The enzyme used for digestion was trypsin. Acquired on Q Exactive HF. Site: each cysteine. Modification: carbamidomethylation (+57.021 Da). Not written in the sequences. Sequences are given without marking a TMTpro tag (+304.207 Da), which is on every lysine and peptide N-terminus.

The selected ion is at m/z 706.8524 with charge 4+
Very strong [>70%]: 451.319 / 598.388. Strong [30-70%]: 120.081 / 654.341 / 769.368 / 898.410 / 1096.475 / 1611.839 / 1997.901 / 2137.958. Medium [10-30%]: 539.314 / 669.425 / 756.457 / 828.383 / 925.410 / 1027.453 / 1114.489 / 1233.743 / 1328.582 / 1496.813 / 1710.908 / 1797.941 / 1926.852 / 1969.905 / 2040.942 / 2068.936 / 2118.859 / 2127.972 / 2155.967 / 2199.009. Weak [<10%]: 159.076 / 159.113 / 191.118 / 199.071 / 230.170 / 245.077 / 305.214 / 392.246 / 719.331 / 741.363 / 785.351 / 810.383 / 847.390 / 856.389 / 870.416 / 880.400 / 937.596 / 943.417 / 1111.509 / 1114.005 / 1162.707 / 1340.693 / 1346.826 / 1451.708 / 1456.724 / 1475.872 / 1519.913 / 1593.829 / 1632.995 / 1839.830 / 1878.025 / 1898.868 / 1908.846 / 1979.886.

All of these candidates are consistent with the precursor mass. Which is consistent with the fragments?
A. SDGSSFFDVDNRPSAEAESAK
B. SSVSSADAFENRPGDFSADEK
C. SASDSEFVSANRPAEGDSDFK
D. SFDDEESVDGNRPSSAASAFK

D

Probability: 99%
Annotation: imm(F) 120.08; int(SA) 159.08; int(DE) 245.08; whole tag 305.21; b1 392.25; y1 451.32; b2 539.31; y2 598.39; b3 654.34; y3 669.43; y4 756.46; b4 769.37; b12(2+) 828.38; a5 870.42; b5-H2O 880.40; b5 898.41; b6 1027.45; b7-H2O 1096.48; b19(2+) 1114.01; b7 1114.49; b9 1328.58; y12 1496.81; y13-H2O 1593.83; y13 1611.84; y14 1710.91; y15 1797.94; b14 1839.83; a15 1898.87; b15-H2O 1908.85; b15 1926.85; a16 1969.91; b16-H2O 1979.89; b16 1997.90; a17 2040.94; b17 2068.94; a18 2127.97; b18-H2O 2137.96; b18 2155.97